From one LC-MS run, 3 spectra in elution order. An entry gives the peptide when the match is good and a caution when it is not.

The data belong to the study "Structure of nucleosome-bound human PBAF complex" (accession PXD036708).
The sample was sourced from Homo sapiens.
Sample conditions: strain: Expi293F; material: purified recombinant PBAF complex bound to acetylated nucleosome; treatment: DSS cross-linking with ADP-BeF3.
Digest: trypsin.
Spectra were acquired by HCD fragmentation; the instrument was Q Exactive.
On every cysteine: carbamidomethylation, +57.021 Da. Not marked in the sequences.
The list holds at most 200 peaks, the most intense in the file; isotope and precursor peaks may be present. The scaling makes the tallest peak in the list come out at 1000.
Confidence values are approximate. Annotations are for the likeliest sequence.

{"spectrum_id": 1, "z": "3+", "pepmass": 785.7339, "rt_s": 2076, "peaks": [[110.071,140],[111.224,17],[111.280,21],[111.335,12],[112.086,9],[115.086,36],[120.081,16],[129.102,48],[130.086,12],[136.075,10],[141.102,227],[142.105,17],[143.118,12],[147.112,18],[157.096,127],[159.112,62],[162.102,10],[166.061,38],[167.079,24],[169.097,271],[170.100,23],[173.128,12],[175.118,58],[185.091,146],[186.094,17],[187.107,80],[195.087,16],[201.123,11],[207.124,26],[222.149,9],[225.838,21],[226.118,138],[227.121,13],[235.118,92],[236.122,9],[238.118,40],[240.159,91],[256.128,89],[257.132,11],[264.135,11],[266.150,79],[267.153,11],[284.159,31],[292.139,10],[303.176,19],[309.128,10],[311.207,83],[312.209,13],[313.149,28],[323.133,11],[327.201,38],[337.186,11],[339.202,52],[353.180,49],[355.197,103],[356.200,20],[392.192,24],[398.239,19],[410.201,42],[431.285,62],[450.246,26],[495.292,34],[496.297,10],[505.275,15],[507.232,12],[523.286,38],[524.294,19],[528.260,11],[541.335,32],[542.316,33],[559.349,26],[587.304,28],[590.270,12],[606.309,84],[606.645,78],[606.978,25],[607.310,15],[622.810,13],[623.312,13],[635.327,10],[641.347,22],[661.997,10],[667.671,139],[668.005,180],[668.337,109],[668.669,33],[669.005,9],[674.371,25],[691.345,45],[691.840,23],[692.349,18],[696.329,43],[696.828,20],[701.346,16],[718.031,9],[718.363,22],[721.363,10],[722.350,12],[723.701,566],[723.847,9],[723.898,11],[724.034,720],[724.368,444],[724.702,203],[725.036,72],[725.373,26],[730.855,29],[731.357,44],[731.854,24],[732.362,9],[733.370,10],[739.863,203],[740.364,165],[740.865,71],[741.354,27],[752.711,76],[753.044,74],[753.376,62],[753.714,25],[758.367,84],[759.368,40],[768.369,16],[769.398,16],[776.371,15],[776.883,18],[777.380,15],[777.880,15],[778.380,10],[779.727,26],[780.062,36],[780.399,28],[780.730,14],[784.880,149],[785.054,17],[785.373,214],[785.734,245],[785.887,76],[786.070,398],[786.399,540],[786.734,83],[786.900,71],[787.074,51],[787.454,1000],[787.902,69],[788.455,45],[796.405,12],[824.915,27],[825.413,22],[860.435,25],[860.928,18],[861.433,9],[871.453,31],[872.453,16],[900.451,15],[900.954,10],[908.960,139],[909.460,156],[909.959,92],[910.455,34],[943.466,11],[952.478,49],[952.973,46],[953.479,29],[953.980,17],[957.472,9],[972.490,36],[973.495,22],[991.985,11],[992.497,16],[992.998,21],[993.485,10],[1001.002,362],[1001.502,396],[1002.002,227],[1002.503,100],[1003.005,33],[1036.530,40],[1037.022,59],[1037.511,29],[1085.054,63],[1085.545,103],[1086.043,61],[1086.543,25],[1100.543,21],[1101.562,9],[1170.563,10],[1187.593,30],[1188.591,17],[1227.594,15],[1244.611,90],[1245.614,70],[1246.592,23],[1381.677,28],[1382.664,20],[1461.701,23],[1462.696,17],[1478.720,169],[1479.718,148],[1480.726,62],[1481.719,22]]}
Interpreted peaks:
- y1, 175.118
- y2, 303.176
- y3, 450.246
- y4, 587.304
- y5, 701.346
- y6, 758.367
- y7, 871.453
- y8, 972.490
- y9, 1100.543
- y10, 1187.593
- y11, 1244.611
- y11++, 622.810
- y12, 1381.677
- y12++, 691.345
- y13, 1478.720
- y13++, 739.863
- y14++, 796.405
- y15++, 824.915
- y16++, 860.435
- y17++, 908.960
- y18++, 952.478
- y19++, 1001.002
- y20++, 1036.530
- y21++, 1085.054
- y21+++, 723.701
- y22+++, 752.711
- b2, 187.107
- b3, 284.159
- b4, 355.197
- y10-NH3, 1170.563
- y11-NH3, 1227.594
- y13-NH3, 1461.701
- y13-H2O++, 730.855
- y13-NH3++, 731.357
- y17-NH3++, 900.451
- y18-H2O++, 943.466
- y19-NH3++, 992.497
- b2-H2O, 169.097
- b3-H2O, 266.150
- b4-H2O, 337.186
- a2, 159.112
- a4, 327.201
- precursor-H2O+++, 779.727
- precursor+++, 785.734
- int(PAG), 226.118
- int(SPA-H2O), 238.118
- int(SPA), 256.128
- int(PHG), 292.139
- int(GNH), 309.128
- int(SPAG), 313.149
- int(PAGI), 339.202
- int(SPAP), 353.180
- int(PSPAG), 410.201
- int(PHGSQ), 507.232
- int(PSPAGI), 523.286
- immonium H, 110.071
- immonium R-NH3, 112.086
- immonium F, 120.081
- b2-H2O isotope, 170.100
- int(PAG) isotope, 227.121
- int(SPA) isotope, 257.132
- b3-H2O isotope, 267.153
- b4 isotope, 356.200
- int(PSPAGI) isotope, 524.294
- y11++ isotope, 623.312
- y12++ isotope, 691.840
- y21+++ isotope, 724.034
- y21+++ 2nd isotope, 724.368
- y21+++ 3rd isotope, 724.702
- y13-NH3++ isotope, 731.854
- y13-NH3++ 2nd isotope, 732.362
- y13++ isotope, 740.364
- y13++ 2nd isotope, 740.865
- y22+++ isotope, 753.044
- y22+++ 2nd isotope, 753.376
- y22+++ 3rd isotope, 753.714
- y6 isotope, 759.368
- precursor-H2O+++ isotope, 780.062
- precursor-H2O+++ 2nd isotope, 780.399
- precursor-H2O+++ 3rd isotope, 780.730
- precursor+++ isotope, 786.070
- precursor+++ 2nd isotope, 786.399
- precursor+++ 3rd isotope, 786.734
- y15++ isotope, 825.413
- y7 isotope, 872.453
- y17-NH3++ isotope, 900.954
- y17++ isotope, 909.460
- y17++ 2nd isotope, 909.959
- y17++ 3rd isotope, 910.455
- y18++ isotope, 952.973
- y18++ 2nd isotope, 953.479
- y18++ 3rd isotope, 953.980
- y8 isotope, 973.495
- y19-NH3++ isotope, 992.998
- y19++ isotope, 1001.502
- y19++ 2nd isotope, 1002.002
- y19++ 3rd isotope, 1002.503
- y10 isotope, 1188.591
- y11 isotope, 1245.614
- y13-NH3 isotope, 1462.696
- y13 isotope, 1479.718
- y13 2nd isotope, 1480.726
- y13 3rd isotope, 1481.719
Sequence: VSPAPSPAGIPHGSQTIGNHFQR
Reliability: near certain, 99%
Chemical formula: C103H159N33O31

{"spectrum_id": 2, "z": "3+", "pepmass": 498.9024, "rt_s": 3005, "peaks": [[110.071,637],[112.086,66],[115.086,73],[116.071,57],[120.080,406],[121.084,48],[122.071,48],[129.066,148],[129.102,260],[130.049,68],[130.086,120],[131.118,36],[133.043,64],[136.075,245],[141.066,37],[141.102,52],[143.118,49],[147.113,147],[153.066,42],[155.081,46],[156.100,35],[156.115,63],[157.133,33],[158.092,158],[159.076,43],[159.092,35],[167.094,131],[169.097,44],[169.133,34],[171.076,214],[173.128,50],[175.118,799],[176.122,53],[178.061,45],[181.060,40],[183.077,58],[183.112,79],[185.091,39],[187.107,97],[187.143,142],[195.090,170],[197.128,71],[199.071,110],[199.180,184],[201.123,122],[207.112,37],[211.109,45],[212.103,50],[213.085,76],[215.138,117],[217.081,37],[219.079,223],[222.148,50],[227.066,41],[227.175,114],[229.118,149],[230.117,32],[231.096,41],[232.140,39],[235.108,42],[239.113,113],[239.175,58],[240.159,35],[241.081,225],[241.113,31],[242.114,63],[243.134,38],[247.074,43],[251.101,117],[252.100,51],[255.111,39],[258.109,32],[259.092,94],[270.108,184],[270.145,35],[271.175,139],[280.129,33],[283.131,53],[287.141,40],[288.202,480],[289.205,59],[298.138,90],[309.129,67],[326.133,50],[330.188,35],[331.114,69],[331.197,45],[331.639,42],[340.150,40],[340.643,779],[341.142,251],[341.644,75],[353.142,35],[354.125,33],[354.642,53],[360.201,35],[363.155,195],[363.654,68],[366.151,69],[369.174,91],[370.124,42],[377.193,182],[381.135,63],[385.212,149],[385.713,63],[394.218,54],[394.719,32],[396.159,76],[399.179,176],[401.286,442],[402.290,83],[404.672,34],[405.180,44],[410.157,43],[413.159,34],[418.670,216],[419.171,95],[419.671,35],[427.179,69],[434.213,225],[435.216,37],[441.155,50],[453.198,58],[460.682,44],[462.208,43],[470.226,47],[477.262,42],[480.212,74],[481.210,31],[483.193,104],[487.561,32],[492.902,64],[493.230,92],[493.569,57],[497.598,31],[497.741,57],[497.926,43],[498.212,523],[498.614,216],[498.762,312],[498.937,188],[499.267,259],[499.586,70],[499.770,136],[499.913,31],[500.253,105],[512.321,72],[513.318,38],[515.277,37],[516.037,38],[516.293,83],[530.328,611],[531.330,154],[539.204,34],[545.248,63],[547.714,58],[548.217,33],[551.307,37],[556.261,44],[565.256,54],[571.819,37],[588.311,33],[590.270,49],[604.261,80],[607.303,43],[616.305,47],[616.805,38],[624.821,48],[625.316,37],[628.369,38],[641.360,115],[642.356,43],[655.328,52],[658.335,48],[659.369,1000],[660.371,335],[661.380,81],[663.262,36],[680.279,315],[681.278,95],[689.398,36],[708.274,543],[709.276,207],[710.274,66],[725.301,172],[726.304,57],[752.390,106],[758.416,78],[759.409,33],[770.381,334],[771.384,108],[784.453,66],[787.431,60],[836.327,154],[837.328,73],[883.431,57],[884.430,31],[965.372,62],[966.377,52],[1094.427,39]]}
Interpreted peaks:
- y1, 175.118
- y2, 288.202
- y3, 401.286
- y4, 530.328
- y5, 659.369
- y5++, 330.188
- y6, 787.431
- y6++, 394.218
- y11++, 624.821
- b2, 247.074
- b4, 441.155
- b7, 708.274
- b7++, 354.642
- b8, 836.327
- b8++, 418.670
- b9, 965.372
- b9++, 483.193
- b10, 1094.427
- b10++, 547.714
- b11++, 604.261
- y1-NH3, 158.092
- y2-NH3, 271.175
- y4-H2O, 512.321
- y5-H2O, 641.360
- y6-H2O++, 385.212
- y11-NH3++, 616.305
- b8-NH3++, 410.157
- b10-NH3++, 539.204
- a2, 219.079
- a4, 413.159
- a7, 680.279
- precursor-H2O+++, 492.902
- precursor-NH3+++, 493.230
- int(IL-CO), 199.180
- int(EI-CO), 215.138
- int(IL), 227.175
- int(EE-CO), 231.096
- int(EE-H2O), 241.081
- int(EI), 243.134
- int(QE), 258.109
- int(EE), 259.092
- immonium H, 110.071
- immonium R-NH3, 112.086
- y1 isotope, 176.122
- y2 isotope, 289.205
- y6-H2O++ isotope, 385.713
- y6++ isotope, 394.719
- y3 isotope, 402.290
- b8++ isotope, 419.171
- b8++ 2nd isotope, 419.671
- precursor-NH3+++ isotope, 493.569
- y4 isotope, 531.330
- b10++ isotope, 548.217
- y11-NH3++ isotope, 616.805
- y5 isotope, 660.371
- y5 2nd isotope, 661.380
- a7 isotope, 681.278
- b7 isotope, 709.276
- b7 2nd isotope, 710.274
- b8 isotope, 837.328
- b9 isotope, 966.377
Sequence: DMGHD(-18.01)GIQEEILR
Reliability: likely, 80%

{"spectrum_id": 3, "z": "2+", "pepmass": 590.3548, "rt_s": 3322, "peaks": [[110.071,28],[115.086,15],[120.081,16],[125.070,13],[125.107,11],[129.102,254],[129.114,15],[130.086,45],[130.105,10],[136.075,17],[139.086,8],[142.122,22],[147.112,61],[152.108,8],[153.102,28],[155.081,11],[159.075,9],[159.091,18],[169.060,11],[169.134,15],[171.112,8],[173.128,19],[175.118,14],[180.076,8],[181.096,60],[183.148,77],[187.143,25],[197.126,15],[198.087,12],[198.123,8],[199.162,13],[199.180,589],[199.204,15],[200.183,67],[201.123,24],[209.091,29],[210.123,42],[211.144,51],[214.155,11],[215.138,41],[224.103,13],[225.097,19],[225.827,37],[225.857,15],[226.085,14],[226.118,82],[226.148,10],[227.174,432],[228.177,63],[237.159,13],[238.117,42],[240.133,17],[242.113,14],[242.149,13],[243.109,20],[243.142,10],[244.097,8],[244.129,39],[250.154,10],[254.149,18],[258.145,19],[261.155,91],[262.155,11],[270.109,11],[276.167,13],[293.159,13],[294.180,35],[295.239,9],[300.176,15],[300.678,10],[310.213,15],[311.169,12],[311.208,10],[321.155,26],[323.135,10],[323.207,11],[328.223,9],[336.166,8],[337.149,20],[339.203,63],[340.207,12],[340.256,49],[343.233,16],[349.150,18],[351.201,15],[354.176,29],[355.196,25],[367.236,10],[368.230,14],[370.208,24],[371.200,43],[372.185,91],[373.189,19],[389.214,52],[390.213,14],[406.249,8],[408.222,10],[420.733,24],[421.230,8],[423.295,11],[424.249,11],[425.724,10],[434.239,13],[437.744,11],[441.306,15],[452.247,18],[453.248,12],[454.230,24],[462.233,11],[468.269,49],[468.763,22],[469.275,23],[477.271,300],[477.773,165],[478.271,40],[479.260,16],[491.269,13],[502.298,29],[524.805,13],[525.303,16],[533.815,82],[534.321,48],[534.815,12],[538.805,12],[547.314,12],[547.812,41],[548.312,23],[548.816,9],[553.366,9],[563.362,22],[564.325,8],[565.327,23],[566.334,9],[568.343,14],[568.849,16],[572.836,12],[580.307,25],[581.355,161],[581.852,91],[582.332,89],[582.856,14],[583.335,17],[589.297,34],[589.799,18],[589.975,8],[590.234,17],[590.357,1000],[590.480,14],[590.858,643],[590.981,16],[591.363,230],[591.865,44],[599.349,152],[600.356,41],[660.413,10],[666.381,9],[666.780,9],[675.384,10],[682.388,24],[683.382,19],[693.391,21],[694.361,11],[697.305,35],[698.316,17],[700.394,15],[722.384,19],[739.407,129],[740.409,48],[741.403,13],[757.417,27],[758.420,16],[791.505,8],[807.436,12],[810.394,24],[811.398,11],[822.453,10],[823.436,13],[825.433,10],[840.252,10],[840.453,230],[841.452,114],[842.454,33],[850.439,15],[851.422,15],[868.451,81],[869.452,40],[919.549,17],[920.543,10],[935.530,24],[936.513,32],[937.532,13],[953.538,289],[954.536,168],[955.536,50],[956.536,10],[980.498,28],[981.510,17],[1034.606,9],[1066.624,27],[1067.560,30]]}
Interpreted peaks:
- y1, 147.112
- y2, 261.155
- y3, 389.214
- y4, 502.298
- y5, 599.349
- y5++, 300.176
- y6, 682.388
- y7, 739.407
- y7++, 370.208
- y8, 840.453
- y8++, 420.733
- y9, 953.538
- y9++, 477.271
- y10, 1066.624
- y10++, 533.815
- b2, 227.174
- b3, 340.256
- b4, 441.306
- b6, 581.355
- b8, 791.505
- b9, 919.549
- y1-H2O, 129.102
- y1-NH3, 130.086
- y2-H2O, 243.142
- y2-NH3, 244.129
- y3-H2O, 371.200
- y3-NH3, 372.185
- y7-NH3, 722.384
- y8-H2O, 822.453
- y8-NH3, 823.436
- y9-H2O, 935.530
- y9-NH3, 936.513
- y9-H2O++, 468.269
- y9-NH3++, 468.763
- y10-H2O++, 524.805
- y10-NH3++, 525.303
- b4-H2O, 423.295
- b6-H2O, 563.362
- b7-H2O, 660.413
- a2, 199.180
- a6, 553.366
- precursor++, 590.357
- int(T(-18.01)P-CO), 153.102
- int(TG), 159.075
- int(T(-18.01)P), 181.096
- int(PL-CO), 183.148
- int(LT-CO), 187.143
- int(LT-H2O), 197.126
- int(PL), 211.144
- int(LQ-CO), 214.155
- int(LT), 215.138
- int(TGT(-18.01)-H2O), 224.103
- int(GT(-18.01)P), 238.117
- int(TGT(-18.01)), 242.113
- int(LQ), 242.149
- int(QN), 243.109
- int(T(-18.01)PL-H2O), 276.167
- int(T(-18.01)PL), 294.180
- int(LLT-H2O), 310.213
- int(LLT), 328.223
- int(PLQ), 339.203
- int(GT(-18.01)PL), 351.201
- int(LTGT(-18.01)), 355.196
- y1-H2O isotope, 130.105
- a2 isotope, 200.183
- b2 isotope, 228.177
- y2 isotope, 262.155
- y5++ isotope, 300.678
- int(PLQ) isotope, 340.207
- y3-NH3 isotope, 373.189
- y3 isotope, 390.213
- y9++ isotope, 477.773
- y9++ 2nd isotope, 478.271
- y10++ isotope, 534.321
- precursor++ isotope, 590.858
- precursor++ 2nd isotope, 591.363
- precursor++ 3rd isotope, 591.865
- y5 isotope, 600.356
- y7 isotope, 740.409
- y8 isotope, 841.452
- y8 2nd isotope, 842.454
- y9 isotope, 954.536
- y9 2nd isotope, 955.536
- y9 3rd isotope, 956.536
Sequence: ILLTGT(-18.01)PLQNK
Reliability: toss-up, 40%
Other candidates: LLLTGT(-18.01)PLQNK (toss-up, 40%)